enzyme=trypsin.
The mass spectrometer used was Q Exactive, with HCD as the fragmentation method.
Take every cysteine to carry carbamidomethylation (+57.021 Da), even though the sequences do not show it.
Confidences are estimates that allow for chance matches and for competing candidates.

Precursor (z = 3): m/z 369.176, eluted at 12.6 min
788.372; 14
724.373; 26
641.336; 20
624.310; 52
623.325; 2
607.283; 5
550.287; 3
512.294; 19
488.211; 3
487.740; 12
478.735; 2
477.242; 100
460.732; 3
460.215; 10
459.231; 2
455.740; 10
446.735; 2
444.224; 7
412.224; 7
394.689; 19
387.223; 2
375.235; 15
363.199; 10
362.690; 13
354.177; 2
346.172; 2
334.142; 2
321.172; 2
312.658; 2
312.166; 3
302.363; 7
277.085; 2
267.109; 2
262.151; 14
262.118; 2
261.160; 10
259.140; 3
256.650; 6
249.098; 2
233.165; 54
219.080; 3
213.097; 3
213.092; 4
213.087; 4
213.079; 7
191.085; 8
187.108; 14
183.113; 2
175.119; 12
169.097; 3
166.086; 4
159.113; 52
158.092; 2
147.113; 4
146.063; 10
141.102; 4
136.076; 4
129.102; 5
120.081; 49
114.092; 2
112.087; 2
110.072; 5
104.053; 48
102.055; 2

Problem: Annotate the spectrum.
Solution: 175.12 y1, 262.15 y2, 375.24 y3, 512.29 y4, 256.65 y4++, 641.34 y5, 321.17 y5++, 788.37 y6, 394.69 y6++, 444.22 y7++, 487.74 y8++, 219.08 b2, 158.09 y1-NH3, 623.33 y5-H2O, 624.31 y5-NH3, 312.17 y5-H2O++, 312.66 y5-NH3++, 724.37 y6-CH4SO, 362.69 y6-CH4SO++, 412.22 y7-CH4SO++, 455.74 y8-CH4SO++, 478.74 y8-H2O++, 191.09 a2, 334.14 internal-SVM[+15.9949], 102.06 imm E, 104.05 imm M, 110.07 imm H, 112.09 imm R-NH3

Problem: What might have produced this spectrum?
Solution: MSVM[+15.9949]EHLSR, probability 99%

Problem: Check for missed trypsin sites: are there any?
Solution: None.

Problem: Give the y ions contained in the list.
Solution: y1, y2, y3, y4, y5, y6, y7 and y8.

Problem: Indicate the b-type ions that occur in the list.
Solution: b2.